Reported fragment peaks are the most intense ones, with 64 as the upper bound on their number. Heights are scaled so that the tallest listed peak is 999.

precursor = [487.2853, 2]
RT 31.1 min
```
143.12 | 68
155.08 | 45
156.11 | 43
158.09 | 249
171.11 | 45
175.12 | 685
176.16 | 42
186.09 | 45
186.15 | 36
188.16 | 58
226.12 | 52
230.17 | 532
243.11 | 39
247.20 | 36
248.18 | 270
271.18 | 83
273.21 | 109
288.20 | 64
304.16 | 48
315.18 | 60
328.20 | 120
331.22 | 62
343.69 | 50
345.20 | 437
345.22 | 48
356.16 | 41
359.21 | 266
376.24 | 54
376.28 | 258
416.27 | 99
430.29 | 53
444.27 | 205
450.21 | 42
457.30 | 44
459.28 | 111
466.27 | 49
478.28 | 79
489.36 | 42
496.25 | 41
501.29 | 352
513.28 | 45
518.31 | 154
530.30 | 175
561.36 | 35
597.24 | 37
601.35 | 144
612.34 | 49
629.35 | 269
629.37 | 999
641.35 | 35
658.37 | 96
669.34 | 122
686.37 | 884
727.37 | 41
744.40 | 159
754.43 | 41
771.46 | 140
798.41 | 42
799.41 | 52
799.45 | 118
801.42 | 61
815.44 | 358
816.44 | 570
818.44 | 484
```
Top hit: (tmt)-DVGQGLR
Certainty: firm, 99%
Theoretical neutral mass: 972.5555 Da | Precursor error: +0.5 ppm | Bond coverage: 6 of 6 | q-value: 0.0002 | Protein's organism: Drosophila melanogaster | Residues whose order the peaks leave open: none
Fragment ions: GL-CO internal (143.12); y1-NH3 (158.09); GL internal (171.11); y1 (175.12); GQ internal (186.09); tag ion (230.17); GQG internal (243.11); y2-NH3 (271.18); y2 (288.20); y3-NH3 (328.20); b1 (345.20); y3 (345.22); a2 (416.27); b2 (444.27); precursor-H2O^2 (478.28); b3 (501.29); y5-NH3 (513.28); y5 (530.30); a4 (601.35); y6-NH3 (612.34); b4 (629.35); y6 (629.37); a5 (658.37); b5-NH3 (669.34); b5 (686.37); a6 (771.46); b6 (799.45)

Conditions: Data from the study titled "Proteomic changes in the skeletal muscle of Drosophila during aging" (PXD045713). In terms of species, the sample is from Drosophila melanogaster. Sample details: run type: fraction series; strain: w1118; material: thorax (skeletal muscle), male; mixed conditions: age 1 week and 8 weeks; fraction: 9. The protease here was trypsin. Spectra from Orbitrap Fusion, fragmentation method HCD.